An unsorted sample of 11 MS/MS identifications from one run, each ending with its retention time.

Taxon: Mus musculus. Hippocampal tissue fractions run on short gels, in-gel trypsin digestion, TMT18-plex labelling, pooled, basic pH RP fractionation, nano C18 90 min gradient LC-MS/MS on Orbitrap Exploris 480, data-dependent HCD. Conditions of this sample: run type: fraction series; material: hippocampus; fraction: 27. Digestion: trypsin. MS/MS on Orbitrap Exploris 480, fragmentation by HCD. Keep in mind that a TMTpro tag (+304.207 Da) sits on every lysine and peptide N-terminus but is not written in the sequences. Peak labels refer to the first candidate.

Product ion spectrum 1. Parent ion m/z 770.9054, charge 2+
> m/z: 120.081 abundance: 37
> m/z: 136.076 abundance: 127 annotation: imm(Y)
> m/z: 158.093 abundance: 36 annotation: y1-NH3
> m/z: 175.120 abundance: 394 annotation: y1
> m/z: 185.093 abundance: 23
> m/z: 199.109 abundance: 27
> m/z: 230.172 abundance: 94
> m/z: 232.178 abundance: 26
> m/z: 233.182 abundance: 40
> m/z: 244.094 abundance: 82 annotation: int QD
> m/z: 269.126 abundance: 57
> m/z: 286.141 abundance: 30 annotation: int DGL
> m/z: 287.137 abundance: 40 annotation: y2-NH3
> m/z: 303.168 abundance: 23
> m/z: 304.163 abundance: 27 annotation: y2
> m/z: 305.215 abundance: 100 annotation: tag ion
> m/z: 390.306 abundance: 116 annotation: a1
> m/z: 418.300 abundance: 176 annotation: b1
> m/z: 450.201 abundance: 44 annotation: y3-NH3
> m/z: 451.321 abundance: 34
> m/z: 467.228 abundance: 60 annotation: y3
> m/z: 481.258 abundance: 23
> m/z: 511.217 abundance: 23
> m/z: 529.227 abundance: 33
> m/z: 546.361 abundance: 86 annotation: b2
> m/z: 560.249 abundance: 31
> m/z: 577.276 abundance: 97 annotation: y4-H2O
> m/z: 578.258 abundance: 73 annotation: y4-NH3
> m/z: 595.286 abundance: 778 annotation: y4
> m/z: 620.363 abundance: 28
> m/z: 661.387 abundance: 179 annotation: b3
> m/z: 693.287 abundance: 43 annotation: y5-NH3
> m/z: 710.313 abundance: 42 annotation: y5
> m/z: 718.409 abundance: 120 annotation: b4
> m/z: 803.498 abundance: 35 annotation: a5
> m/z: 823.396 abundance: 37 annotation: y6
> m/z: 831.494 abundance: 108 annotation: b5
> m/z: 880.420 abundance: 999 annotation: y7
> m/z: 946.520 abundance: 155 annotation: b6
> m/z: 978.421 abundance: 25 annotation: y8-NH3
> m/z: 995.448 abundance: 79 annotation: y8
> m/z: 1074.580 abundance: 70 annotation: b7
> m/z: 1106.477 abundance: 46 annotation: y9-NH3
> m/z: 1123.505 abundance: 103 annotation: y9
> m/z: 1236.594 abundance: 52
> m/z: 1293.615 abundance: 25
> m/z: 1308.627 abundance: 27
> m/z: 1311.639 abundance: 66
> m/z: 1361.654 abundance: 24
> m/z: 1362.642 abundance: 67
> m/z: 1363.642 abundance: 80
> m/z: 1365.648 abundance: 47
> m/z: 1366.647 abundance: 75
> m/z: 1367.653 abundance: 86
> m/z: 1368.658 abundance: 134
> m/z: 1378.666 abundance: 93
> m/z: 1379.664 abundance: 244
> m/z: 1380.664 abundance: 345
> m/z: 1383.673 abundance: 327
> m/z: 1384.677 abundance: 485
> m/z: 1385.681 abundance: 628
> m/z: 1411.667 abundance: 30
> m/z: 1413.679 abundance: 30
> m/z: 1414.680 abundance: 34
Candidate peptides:
1) LQDGLDQYER: 99%
RT (min): 88.0

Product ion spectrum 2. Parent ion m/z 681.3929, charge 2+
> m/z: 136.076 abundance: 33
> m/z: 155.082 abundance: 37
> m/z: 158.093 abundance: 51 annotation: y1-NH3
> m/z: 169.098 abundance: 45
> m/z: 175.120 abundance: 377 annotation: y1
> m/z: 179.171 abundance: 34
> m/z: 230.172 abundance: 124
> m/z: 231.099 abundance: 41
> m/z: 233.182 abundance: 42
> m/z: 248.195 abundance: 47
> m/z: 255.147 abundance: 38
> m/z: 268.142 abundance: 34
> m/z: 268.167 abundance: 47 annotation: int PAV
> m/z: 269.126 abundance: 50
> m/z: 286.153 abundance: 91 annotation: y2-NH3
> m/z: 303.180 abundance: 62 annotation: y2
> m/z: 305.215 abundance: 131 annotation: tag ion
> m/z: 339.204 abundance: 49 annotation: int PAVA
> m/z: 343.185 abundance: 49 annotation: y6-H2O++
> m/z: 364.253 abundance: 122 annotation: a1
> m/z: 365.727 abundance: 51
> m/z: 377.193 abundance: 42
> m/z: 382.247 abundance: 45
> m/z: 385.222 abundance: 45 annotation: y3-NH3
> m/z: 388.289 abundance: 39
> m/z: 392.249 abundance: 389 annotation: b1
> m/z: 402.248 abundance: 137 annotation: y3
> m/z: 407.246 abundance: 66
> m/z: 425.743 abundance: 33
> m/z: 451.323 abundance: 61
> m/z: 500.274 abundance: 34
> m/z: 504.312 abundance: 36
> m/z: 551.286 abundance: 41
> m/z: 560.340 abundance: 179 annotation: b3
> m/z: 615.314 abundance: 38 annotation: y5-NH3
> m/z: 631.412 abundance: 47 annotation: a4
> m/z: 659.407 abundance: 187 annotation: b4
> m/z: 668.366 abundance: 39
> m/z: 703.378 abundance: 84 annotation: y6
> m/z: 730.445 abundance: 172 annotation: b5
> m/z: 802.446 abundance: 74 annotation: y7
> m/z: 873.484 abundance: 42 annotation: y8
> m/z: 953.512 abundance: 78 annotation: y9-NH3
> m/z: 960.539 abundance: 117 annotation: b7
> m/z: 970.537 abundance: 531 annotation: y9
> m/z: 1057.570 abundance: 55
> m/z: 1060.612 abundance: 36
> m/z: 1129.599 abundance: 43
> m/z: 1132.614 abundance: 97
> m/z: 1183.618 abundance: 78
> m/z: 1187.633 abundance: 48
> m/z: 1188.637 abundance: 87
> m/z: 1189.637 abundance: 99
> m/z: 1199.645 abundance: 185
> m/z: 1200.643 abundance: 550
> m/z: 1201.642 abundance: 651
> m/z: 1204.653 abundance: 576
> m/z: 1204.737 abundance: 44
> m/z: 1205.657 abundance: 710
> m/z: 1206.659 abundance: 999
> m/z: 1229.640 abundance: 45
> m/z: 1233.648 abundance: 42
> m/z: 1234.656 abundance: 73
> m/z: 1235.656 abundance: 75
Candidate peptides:
1) SPAVATEVQR: 99%
RT (min): 44.5

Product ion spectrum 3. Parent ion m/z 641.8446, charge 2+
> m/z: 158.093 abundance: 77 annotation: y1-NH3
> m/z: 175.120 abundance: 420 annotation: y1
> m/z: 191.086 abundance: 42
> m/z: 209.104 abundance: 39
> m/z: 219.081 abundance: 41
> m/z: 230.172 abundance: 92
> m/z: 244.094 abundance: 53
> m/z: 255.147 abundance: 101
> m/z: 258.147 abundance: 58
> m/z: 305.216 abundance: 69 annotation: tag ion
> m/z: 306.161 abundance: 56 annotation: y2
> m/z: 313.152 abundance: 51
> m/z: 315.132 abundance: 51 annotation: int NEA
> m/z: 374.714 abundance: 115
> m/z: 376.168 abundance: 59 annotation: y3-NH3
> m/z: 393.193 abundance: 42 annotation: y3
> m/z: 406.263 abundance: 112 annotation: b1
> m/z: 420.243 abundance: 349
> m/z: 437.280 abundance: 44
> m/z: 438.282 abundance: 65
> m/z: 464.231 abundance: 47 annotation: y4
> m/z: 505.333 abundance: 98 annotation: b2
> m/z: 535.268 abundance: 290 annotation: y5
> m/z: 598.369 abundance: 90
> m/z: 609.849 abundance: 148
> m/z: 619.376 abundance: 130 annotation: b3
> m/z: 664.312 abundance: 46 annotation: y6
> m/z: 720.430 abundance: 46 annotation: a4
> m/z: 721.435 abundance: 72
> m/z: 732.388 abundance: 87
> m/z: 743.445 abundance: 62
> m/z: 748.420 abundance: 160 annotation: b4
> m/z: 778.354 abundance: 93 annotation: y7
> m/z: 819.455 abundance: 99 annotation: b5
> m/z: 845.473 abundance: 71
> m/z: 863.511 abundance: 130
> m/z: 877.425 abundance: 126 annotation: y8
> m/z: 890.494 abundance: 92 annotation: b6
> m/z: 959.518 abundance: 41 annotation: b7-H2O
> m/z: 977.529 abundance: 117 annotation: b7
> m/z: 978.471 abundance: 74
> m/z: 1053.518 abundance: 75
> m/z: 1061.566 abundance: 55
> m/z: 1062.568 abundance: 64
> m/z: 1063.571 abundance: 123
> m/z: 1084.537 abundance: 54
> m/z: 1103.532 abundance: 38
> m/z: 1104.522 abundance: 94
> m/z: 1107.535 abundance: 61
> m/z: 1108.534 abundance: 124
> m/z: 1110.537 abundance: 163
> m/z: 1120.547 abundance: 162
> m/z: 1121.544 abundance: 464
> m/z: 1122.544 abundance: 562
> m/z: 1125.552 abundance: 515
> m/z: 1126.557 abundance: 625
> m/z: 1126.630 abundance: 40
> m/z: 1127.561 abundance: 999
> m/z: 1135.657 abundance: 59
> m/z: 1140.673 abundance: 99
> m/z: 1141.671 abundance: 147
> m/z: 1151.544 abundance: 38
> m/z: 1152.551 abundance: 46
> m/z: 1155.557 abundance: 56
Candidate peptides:
1) TVNEAASMR: 99%
RT (min): 40.1

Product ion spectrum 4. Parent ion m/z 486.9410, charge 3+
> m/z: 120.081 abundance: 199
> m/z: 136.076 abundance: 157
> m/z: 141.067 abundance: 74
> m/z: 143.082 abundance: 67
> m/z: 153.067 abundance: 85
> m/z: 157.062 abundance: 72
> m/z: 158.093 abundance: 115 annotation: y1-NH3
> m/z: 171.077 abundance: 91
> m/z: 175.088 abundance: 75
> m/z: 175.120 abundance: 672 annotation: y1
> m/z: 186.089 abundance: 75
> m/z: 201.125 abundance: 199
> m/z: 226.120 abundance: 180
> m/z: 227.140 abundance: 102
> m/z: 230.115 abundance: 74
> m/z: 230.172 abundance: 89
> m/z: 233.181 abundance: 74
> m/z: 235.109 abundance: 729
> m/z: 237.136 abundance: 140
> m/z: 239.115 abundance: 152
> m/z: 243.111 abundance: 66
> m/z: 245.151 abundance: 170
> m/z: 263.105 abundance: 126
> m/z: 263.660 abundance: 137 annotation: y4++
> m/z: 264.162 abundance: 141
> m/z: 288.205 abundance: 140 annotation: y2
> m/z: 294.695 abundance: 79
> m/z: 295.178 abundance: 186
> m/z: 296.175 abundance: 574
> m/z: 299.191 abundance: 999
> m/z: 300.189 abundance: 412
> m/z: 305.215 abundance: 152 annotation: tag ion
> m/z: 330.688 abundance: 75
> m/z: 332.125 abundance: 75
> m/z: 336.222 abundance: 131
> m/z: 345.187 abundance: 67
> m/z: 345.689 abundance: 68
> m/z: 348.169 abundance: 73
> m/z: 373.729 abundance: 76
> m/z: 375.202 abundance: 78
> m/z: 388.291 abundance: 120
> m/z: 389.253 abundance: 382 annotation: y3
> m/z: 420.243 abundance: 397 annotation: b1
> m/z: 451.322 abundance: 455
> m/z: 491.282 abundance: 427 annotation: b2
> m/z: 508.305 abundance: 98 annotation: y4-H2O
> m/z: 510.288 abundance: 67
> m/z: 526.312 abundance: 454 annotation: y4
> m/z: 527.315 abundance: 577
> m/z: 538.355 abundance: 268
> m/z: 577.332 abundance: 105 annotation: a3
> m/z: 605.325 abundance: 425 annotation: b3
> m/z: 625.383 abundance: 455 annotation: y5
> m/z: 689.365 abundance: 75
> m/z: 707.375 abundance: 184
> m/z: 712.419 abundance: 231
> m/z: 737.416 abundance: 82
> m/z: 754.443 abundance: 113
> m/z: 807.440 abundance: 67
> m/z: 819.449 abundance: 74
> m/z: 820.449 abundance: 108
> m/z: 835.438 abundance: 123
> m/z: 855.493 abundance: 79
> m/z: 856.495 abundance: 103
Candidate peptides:
1) DANTQVHTLR: 99%
RT (min): 21.5

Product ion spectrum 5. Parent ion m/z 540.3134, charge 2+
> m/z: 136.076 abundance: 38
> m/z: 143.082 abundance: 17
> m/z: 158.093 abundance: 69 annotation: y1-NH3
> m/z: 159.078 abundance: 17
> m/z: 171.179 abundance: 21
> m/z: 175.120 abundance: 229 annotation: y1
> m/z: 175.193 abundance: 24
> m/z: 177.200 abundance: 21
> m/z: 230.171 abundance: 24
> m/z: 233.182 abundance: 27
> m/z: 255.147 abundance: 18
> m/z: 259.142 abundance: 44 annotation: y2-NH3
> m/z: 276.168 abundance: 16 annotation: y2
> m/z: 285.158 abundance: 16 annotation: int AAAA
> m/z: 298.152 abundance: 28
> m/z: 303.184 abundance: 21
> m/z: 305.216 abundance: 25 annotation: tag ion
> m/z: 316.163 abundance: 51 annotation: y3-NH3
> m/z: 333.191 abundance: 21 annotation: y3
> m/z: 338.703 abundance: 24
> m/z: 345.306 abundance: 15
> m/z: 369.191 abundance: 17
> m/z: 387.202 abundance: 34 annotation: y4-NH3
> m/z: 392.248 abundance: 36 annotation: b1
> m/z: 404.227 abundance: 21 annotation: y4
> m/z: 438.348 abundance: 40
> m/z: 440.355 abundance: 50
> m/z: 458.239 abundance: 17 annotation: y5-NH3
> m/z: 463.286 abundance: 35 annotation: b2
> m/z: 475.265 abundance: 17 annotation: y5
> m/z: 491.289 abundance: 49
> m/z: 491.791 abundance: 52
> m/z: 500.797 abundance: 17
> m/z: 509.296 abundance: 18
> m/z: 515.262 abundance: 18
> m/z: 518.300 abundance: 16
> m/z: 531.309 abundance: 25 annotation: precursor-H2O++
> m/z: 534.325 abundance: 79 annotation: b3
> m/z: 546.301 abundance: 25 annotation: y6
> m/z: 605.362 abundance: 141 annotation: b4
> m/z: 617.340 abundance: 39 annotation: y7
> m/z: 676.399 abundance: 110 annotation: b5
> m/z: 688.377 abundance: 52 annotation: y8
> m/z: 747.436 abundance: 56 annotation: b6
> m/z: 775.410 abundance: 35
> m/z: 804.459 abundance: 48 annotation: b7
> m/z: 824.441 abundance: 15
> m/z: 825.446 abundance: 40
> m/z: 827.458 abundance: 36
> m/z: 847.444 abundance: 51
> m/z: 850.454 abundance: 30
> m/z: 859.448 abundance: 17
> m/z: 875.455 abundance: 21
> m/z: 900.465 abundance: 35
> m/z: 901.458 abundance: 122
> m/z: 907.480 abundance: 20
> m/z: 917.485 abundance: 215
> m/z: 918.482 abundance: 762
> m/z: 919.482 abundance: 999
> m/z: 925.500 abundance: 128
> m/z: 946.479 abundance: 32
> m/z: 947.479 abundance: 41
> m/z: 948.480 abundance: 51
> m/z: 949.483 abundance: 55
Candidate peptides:
1) SAAAAAGTR: 99%
RT (min): 12.7

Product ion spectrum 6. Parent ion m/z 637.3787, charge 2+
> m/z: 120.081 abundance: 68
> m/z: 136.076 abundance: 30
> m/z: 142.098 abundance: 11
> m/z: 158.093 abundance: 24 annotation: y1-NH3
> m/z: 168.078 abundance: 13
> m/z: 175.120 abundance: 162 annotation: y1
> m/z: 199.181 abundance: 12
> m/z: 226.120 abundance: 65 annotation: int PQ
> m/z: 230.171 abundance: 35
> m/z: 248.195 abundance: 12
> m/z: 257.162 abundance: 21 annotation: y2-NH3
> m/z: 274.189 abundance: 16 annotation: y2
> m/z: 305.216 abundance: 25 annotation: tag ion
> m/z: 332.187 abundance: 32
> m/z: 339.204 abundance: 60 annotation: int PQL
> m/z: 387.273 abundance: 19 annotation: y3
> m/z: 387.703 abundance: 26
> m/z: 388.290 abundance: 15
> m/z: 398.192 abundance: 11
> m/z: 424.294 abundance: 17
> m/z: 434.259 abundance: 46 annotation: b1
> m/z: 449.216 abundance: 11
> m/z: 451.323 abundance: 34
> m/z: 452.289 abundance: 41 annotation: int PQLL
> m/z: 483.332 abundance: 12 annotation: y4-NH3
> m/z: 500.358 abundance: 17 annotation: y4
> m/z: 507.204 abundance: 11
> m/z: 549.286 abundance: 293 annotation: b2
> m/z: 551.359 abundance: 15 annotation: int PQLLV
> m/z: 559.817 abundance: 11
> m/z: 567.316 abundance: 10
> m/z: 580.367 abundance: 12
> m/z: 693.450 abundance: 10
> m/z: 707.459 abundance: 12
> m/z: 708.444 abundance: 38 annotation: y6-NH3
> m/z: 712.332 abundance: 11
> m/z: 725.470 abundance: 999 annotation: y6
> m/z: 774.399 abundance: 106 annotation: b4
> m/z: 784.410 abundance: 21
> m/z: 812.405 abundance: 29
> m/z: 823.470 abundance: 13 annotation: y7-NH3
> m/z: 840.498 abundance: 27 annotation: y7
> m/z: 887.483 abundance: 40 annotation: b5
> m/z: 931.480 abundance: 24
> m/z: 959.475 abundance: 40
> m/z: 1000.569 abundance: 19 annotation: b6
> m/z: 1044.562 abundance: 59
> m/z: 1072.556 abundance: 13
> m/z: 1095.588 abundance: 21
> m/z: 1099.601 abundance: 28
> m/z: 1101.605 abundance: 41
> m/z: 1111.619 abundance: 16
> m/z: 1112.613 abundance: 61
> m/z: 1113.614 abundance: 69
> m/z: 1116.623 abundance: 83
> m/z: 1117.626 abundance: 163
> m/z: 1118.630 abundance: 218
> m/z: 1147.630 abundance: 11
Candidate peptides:
1) EDPQLLVR: 99%
RT (min): 84.3

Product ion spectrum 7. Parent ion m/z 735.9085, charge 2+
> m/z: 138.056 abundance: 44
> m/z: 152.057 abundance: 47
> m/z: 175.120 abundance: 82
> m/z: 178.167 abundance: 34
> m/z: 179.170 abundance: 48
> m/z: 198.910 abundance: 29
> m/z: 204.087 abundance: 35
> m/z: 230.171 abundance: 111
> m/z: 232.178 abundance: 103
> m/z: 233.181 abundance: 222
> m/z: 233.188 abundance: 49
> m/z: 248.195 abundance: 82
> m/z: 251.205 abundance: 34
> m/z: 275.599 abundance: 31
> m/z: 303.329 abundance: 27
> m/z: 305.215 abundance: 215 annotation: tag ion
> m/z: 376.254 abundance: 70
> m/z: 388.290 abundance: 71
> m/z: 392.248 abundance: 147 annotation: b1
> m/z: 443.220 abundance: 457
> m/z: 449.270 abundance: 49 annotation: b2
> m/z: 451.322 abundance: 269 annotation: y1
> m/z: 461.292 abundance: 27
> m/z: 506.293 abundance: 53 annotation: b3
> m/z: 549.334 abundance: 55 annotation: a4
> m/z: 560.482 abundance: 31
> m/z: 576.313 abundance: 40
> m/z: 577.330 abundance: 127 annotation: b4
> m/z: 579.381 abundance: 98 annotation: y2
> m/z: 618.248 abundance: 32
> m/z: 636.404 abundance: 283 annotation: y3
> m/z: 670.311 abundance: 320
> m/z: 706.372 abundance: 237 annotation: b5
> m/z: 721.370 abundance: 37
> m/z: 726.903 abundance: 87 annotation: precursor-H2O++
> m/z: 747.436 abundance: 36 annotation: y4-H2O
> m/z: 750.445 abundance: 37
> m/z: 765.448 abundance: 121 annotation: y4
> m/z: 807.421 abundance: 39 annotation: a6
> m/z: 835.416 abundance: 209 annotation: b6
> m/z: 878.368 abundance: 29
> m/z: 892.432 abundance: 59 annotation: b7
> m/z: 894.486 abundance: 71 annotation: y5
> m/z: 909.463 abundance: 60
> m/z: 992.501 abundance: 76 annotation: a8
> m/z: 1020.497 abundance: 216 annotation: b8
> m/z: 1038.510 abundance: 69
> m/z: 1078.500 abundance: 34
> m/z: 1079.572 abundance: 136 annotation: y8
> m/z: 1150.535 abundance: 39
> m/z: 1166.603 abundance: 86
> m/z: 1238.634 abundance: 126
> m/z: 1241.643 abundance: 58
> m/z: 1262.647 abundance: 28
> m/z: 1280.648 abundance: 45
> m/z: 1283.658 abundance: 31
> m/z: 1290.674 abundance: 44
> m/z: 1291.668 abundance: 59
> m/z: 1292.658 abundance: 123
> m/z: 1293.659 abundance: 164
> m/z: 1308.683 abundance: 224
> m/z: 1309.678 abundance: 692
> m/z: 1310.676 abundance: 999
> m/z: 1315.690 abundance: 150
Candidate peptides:
1) SGGAEEGQK: 99%
RT (min): 20.7

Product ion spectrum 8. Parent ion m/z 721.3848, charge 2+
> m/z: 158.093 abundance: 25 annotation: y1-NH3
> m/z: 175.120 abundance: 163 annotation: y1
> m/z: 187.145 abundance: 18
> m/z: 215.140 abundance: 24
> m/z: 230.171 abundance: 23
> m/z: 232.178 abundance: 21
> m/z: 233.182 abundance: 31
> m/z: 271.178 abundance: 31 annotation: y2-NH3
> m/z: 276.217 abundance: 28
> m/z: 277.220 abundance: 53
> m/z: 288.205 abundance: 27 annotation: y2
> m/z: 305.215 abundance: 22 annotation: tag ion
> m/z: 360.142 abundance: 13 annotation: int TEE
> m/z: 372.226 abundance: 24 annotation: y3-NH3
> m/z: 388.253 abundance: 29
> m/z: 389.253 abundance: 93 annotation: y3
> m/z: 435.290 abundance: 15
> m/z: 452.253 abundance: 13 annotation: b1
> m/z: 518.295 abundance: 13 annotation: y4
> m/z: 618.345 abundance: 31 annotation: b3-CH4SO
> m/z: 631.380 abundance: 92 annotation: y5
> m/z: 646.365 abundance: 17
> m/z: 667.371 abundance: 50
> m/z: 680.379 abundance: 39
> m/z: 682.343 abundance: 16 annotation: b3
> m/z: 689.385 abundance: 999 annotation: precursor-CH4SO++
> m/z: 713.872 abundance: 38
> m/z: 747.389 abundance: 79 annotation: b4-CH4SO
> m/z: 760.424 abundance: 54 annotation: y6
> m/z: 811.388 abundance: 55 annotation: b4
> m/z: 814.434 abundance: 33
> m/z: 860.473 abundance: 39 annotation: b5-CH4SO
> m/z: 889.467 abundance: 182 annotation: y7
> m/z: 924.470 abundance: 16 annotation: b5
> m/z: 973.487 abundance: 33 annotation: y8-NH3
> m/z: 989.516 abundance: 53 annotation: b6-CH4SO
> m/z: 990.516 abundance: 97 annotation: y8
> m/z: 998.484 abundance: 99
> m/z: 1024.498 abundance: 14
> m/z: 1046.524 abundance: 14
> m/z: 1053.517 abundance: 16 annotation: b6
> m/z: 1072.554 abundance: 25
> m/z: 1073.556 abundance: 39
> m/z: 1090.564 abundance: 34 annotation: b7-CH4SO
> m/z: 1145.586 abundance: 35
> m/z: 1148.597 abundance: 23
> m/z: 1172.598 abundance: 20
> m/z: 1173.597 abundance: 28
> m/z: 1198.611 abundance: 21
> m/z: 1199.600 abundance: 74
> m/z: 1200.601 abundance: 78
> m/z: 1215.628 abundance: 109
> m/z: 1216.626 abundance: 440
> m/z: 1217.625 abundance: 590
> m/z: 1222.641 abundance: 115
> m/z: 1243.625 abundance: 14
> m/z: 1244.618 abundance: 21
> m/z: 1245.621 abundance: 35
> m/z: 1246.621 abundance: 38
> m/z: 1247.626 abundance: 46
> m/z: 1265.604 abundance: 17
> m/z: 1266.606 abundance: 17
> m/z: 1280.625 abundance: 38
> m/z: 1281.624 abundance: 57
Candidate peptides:
1) M[Oxidation]TEELETLR: 99%
RT (min): 77.3

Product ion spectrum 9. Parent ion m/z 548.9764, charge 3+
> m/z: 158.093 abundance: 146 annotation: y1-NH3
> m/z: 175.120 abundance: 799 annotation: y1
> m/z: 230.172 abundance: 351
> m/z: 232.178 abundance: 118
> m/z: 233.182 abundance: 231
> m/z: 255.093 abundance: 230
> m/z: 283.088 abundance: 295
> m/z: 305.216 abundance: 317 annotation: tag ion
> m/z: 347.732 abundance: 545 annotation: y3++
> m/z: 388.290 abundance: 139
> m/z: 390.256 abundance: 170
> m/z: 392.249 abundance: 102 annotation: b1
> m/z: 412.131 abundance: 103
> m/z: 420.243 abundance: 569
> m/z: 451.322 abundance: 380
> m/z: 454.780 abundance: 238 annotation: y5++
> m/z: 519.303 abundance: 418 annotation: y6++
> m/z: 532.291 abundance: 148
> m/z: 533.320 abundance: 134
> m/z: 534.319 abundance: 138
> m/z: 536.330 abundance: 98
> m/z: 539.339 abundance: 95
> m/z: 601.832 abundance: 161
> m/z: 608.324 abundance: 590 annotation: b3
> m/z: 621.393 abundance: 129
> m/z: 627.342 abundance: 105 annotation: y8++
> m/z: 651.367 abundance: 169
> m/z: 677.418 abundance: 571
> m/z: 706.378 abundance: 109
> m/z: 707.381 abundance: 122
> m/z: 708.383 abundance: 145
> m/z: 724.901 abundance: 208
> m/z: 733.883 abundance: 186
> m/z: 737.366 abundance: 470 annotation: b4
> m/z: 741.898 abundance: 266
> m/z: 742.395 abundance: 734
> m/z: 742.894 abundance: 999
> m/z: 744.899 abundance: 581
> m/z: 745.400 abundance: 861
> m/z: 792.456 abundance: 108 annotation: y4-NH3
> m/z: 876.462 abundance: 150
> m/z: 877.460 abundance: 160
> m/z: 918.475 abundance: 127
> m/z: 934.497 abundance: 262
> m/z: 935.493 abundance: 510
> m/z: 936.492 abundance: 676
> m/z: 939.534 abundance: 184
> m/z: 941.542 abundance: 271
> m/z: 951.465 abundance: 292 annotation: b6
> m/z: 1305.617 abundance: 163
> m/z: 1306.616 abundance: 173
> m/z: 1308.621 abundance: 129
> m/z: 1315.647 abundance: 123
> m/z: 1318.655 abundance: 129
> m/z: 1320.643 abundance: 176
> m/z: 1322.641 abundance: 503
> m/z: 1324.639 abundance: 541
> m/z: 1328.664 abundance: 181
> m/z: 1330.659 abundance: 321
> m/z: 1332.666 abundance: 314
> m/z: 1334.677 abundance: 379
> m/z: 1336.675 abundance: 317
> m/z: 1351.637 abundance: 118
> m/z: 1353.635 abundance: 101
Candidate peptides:
1) STDEVDSKR: 99%
RT (min): 25.8

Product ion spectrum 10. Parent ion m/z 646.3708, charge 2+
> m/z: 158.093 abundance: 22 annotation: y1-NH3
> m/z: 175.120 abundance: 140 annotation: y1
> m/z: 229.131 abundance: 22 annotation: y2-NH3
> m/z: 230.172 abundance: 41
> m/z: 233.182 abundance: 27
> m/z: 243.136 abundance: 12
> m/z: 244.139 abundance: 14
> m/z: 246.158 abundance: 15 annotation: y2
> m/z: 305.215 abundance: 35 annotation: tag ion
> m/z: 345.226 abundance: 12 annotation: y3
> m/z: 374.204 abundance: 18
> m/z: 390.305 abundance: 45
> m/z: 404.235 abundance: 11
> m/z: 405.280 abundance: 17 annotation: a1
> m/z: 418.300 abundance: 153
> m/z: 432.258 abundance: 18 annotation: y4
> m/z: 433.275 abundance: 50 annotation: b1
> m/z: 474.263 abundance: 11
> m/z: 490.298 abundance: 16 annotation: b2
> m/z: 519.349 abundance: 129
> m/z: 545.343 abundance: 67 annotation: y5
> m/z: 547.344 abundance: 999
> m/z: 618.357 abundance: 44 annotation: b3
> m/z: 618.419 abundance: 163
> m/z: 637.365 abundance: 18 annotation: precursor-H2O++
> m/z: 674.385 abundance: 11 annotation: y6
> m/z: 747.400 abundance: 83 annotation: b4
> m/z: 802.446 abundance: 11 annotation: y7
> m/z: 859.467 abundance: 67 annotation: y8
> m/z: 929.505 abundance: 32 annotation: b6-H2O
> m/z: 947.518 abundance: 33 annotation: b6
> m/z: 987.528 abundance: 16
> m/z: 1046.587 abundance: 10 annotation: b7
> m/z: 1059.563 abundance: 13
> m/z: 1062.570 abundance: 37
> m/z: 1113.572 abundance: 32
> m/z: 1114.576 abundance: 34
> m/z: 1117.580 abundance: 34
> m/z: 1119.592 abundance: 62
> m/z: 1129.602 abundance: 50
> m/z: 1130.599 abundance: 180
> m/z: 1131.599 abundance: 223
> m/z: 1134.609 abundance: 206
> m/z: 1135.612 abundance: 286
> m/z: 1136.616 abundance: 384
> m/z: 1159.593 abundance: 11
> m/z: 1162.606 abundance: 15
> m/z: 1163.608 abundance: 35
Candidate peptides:
1) QGQELSVAR: 99%
RT (min): 36.1

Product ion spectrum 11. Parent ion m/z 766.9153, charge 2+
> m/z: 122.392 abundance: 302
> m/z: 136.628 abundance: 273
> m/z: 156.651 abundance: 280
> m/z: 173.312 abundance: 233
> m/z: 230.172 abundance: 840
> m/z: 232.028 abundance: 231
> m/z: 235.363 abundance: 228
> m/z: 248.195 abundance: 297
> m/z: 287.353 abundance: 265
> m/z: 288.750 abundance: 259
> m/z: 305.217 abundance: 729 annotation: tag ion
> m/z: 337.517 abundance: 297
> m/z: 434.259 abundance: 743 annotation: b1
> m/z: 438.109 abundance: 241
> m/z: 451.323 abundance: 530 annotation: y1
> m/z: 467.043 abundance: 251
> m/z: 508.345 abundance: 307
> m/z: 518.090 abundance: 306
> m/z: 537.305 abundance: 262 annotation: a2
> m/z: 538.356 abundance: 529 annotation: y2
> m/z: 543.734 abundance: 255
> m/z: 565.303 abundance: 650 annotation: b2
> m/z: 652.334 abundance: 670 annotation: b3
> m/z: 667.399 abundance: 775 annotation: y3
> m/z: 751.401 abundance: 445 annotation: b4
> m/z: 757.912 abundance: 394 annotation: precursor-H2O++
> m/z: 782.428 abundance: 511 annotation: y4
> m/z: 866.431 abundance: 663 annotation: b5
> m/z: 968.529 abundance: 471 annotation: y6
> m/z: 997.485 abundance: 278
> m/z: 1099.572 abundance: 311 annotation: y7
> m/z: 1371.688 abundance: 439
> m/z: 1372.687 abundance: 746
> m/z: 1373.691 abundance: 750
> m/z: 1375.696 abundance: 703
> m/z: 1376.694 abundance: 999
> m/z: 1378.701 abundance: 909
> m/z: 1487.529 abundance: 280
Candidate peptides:
1) EMSVDESK: 99%
RT (min): 67.9